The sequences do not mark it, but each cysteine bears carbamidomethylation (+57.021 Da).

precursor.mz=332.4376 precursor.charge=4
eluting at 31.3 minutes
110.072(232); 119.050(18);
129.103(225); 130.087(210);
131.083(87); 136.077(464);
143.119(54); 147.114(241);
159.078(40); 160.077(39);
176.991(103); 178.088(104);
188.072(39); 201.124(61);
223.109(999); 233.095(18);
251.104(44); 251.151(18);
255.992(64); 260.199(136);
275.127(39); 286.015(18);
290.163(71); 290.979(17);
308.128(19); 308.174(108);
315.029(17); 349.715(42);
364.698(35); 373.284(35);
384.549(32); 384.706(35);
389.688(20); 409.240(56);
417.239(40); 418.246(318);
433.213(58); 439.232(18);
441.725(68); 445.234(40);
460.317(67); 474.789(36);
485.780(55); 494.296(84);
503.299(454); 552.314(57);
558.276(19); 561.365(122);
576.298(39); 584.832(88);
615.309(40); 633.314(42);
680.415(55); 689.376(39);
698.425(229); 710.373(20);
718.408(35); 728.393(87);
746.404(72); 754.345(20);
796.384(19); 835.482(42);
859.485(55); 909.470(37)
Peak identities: y1+ +K (147.114) | y2+ +L (260.199) | y3+ +L (373.284) | y4+ +S (460.317) | y5+ +T (561.365) | y6+ +H (698.425) | y6++ (349.715) | y7+ +H (835.482) | y7++ (418.246) | y8++ +L (474.789) | y9++ +G (503.299) | y10++ +Y (584.832) | b2+ +AS (159.078) | y1-H2O+ (129.103) | y1-NH3+ (130.087) | y6-H2O+ (680.415) | y7-H2O++ (409.240) | y9-H2O++ (494.296) | a2+ (131.083) | internal-SL (201.124) | internal-SY-CO (223.109) | internal-SY-H2O (233.095) | internal-SY (251.104) | internal-LH (251.151) | internal-HH (275.127) | internal-SYG (308.128) | internal-GLH (308.174) | internal-HTSL (439.232) | internal-GLHH (445.234) | imm H (110.072) | imm Y (136.077)
Proposed peptide: ASYGLHHTSLLK
Conf.: 0.99
Calculated mass: 1325.7092 Da
Intensity explained: 76%
Backbone bonds with an ion: 10 of 11
From protein: Sphingomyelin phosphodiesterase 4 (SMPD4, Q9NXE4)
Residues: 266-277

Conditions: The specimen is from Homo sapiens. Fragmentation used: HCD.